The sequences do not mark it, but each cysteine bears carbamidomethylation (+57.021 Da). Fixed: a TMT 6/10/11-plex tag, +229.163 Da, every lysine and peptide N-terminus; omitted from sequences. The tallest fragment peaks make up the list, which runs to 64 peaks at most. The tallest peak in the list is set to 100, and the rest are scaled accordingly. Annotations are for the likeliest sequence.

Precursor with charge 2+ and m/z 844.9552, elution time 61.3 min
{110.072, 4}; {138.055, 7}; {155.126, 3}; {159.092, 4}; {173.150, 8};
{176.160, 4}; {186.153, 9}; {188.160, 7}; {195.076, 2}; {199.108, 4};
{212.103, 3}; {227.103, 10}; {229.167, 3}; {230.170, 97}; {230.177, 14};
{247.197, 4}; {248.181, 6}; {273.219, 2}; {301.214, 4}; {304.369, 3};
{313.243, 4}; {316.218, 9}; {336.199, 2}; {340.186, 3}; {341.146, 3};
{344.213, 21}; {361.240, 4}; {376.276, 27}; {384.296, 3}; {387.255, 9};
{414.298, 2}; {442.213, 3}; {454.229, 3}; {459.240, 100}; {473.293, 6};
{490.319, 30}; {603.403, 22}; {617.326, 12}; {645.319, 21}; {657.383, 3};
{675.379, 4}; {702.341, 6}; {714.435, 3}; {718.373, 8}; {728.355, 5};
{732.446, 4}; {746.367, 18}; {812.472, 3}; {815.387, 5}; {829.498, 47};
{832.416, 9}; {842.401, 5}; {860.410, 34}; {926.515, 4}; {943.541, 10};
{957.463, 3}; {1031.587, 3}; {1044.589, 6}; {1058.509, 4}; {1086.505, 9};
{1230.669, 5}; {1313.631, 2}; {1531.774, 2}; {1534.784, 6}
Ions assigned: 376.276 [y1]; 490.319 [y2]; 603.403 [y3]; 732.446 [y4]; 829.498 [y5]; 943.541 [y6]; 1044.589 [y7]; 1230.669 [y8]; 344.213 [b1]; 459.240 [b2]; 645.319 [b3]; 746.367 [b4]; 860.410 [b5]; 957.463 [b6]; 1086.505 [b7]; 1313.631 [b9]; 473.293 [y2-NH3]; 714.435 [y4-H2O]; 812.472 [y5-NH3]; 926.515 [y6-NH3]; 442.213 [b2-NH3]; 728.355 [b4-H2O]; 842.401 [b5-H2O]; 316.218 [a1]; 617.326 [a3]; 718.373 [a4]; 832.416 [a5]; 1058.509 [a7]; 199.108 [int PE-CO]; 212.103 [int NP]; 227.103 [int PE]; 340.186 [int PEI]; 341.146 [int NPE]; 454.229 [int NPEI]; 159.092 [W immonium]; 230.170 [tag ion]
Top candidate: NDWTNPEINK
Confidence: very strong, 99%
Precursor error: +1.4 ppm; Explained intensity: 81%; Backbone bonds with an ion: 9 of 9; Order not fixed by the main ion series: none

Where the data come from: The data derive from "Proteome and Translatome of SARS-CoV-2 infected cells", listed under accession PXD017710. The sample comes from Homo sapiens. The digest was prepared with trypsin. Note that the data were acquired on Q Exactive HF with HCD fragmentation.